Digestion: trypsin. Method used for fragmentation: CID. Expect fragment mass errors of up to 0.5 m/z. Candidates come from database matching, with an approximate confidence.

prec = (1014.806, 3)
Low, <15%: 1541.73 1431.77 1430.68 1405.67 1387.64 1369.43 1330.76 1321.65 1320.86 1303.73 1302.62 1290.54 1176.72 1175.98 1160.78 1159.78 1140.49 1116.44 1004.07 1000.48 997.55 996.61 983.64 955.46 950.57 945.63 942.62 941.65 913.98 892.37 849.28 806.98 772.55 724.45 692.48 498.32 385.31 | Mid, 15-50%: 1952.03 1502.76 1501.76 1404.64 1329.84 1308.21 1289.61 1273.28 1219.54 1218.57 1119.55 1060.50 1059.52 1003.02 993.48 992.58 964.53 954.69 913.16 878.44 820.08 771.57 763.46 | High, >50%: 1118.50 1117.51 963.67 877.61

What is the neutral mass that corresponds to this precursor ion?
3041.396 Da, where the mass equals 3 times (m/z − 1.00728).

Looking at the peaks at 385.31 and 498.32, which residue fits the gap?
Gap: 113.01 | Match: leucine or isoleucine (L/I) | Residue mass: 113.08

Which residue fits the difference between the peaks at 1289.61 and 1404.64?
Subtraction gives 115.03, which matches the residue mass of aspartate (D) (115.03).

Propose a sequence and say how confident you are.
RLDLPEGYDGWQAHDATPQEASEGIMR (confidence 99%)

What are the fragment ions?
385.31 is b3, 498.32 is b4, 692.48 is y6, 724.45 is b6, 763.46 is y7, 771.57 is y14++, 806.98 is y15++, 820.08 is b14++, 849.28 is y23+++, 877.61 is b15++, 892.37 is y8, 913.16 is b16++, 963.67 is b17++, 983.64 is y18-H2O++, 992.58 is y18++, 1003.02 is b18-H2O++, 1059.52 is b9, 1060.50 is b9 iso1, 1116.44 is b10, 1117.51 is y10, 1118.50 is y10 iso1, 1140.49 is b20++, 1175.98 is b21++, 1218.57 is y11, 1273.28 is y23++, 1289.61 is y12, 1290.54 is y12 iso1, 1302.62 is b11, 1329.84 is y24++, 1369.43 is b25++, 1404.64 is y13, 1405.67 is y13 iso1, 1430.68 is b12, 1431.77 is b12 iso1, 1501.76 is b13, 1502.76 is b13 iso1, 1541.73 is y14

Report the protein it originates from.
Transglutaminase-like domain-containing protein (A0A8W8K4D7), residues 413 to 439; number of other genes with the same peptide: 3.

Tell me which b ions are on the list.
b3, b4, b6, b9, b10, b11, b12, b13, b14, b15, b16, b17, b20, b21 and b25.